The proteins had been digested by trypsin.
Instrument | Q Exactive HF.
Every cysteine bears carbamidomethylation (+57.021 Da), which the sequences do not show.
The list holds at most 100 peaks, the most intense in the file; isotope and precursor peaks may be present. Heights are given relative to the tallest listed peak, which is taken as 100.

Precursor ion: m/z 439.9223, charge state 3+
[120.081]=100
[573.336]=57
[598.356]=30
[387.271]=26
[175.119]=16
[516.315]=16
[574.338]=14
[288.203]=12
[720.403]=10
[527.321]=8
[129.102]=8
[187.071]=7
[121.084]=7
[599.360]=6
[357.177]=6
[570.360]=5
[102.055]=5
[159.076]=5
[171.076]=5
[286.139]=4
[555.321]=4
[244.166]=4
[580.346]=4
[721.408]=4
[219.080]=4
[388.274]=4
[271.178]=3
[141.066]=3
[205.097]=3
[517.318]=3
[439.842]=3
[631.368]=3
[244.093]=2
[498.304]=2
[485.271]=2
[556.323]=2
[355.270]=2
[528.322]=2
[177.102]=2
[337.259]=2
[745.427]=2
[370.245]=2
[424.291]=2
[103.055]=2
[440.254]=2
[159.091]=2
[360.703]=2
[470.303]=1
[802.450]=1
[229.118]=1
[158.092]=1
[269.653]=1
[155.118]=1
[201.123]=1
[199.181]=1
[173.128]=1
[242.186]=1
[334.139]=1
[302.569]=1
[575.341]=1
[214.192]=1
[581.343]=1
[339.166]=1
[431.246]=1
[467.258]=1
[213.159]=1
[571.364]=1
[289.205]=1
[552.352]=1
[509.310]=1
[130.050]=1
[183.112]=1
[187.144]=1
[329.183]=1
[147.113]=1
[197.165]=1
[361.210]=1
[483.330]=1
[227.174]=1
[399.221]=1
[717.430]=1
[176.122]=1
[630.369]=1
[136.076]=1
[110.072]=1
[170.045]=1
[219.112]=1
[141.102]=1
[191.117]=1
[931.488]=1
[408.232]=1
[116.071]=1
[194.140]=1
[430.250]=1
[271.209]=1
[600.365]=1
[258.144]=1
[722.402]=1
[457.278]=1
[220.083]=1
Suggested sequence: KLLDGAFGEVLR (confident)
Mods: none
Precursor error: -0.1 ppm
Matched intensity: 87%
Bonds covered: 9 of 11
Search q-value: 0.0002
Residues the ladder does not order: K1-L2, D4-G5
Explained peaks: [(120.08, "immonium F"), (573.34, "y5"), (598.36, "b6"), (387.27, "y3"), (175.12, "y1"), (516.32, "y4"), (574.34, "y5 iso1"), (288.20, "y2"), (720.40, "y6"), (527.32, "b5"), (187.07, "int(GE)"), (121.08, "immonium F iso1"), (599.36, "b6 iso1"), (357.18, "int(LDGA)"), (570.36, "a6"), (102.06, "immonium E"), (159.08, "int(GE-CO)"), (286.14, "int(LDG)"), (555.32, "y5-H2O"), (580.35, "b6-H2O"), (721.41, "y6 iso1"), (388.27, "y3 iso1"), (271.18, "y2-NH3"), (205.10, "int(FG)"), (517.32, "y4 iso1"), (244.09, "int(DGA)"), (498.30, "y4-H2O"), (556.32, "y5-H2O iso1"), (355.27, "b3"), (528.32, "b5 iso1"), (177.10, "int(FG-CO)"), (337.26, "b3-H2O"), (745.43, "b7"), (370.25, "y3-NH3"), (360.70, "y6++"), (802.45, "b8"), (229.12, "int(LD)"), (158.09, "y1-NH3"), (201.12, "int(LD-CO)"), (199.18, "int(LL-CO)"), (242.19, "b2"), (334.14, "int(FGE)"), (575.34, "y5 iso2"), (214.19, "a2"), (581.34, "b6-H2O iso1"), (213.16, "int(VL)"), (571.36, "a6 iso1"), (289.21, "y2 iso1"), (509.31, "b5-H2O"), (227.17, "int(LL)"), (399.22, "int(LLDG)"), (717.43, "a7"), (176.12, "y1 iso1"), (219.11, "int(AF)"), (191.12, "int(AF-CO)"), (931.49, "b9"), (194.14, "y3++"), (600.37, "b6 iso2")]